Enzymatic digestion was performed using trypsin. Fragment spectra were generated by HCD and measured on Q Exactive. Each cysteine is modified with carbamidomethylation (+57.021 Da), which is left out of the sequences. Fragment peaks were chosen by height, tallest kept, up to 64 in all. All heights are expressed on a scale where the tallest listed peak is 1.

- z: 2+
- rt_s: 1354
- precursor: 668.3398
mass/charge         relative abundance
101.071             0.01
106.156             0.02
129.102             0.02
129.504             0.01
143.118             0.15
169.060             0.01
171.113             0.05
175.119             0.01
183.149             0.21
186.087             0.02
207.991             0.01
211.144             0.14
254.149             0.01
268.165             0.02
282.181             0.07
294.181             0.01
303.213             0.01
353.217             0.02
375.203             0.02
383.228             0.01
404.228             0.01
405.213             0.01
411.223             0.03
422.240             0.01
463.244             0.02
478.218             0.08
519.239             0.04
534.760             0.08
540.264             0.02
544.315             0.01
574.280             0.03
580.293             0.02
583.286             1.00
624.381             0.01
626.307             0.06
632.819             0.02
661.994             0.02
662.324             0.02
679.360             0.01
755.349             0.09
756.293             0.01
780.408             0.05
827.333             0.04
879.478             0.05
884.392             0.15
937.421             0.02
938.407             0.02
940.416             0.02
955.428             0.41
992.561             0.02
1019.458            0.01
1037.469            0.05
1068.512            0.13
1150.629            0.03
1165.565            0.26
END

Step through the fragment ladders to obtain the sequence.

Taking the precursor at m/z 668.3398 with its charge of 2+, we get a neutral mass of 1334.665 Da.

The y series goes from the C-terminus, and its starting value is water plus a proton (19.018):
y2 303.213: +284.195 = perhaps K + R (order unknown)
y3 463.244: +160.031 = C(+57.02)
y4 626.307: +163.063 = Y
y5 755.349: +129.042 = E
y6 884.392: +129.043 = E
y7 955.428: +71.036 = A
y8 1068.512: +113.084 = L/I
y9 1165.565: +97.053 = P
Remainder from the last y ion to MH+: 170.11 = perhaps A + V, or G + L/I (order unknown)

We read the b series from the N-terminus, starting from a proton (1.007):
b2 171.113: +170.106 = perhaps A + V, or G + L/I (order unknown)
b3 268.165: +97.052 = P

So far the sequence reads [170.106 Da]PLAEEYC[284.195 Da], with masses in place of the unread parts. Mass does not tell L from I, so L stands for either.

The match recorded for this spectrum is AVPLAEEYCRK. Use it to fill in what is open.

AV weighs 170.106, for the gap of 170.106.
RK weighs 284.196, for the gap of 284.195.
Its calculated mass is 1334.665 Da, and the precursor gives 1334.665.

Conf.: almost certain, 99%
Assigned peaks:
- y2, 303.213
- y3, 463.244
- y4, 626.307
- y5, 755.349
- y6, 884.392
- y7, 955.428
- y7++, 478.218
- y8, 1068.512
- y8++, 534.760
- y9, 1165.565
- y9++, 583.286
- y10++, 632.819
- b2, 171.113
- b3, 268.165
- y1-H2O, 129.102
- y7-H2O, 937.421
- y7-NH3, 938.407
- y9-H2O++, 574.280
- a2, 143.118
- int. PL-CO, 183.149
- int. PL, 211.144
- int. PLA, 282.181
- int. PLAE, 411.223
- int. PLAEE, 540.264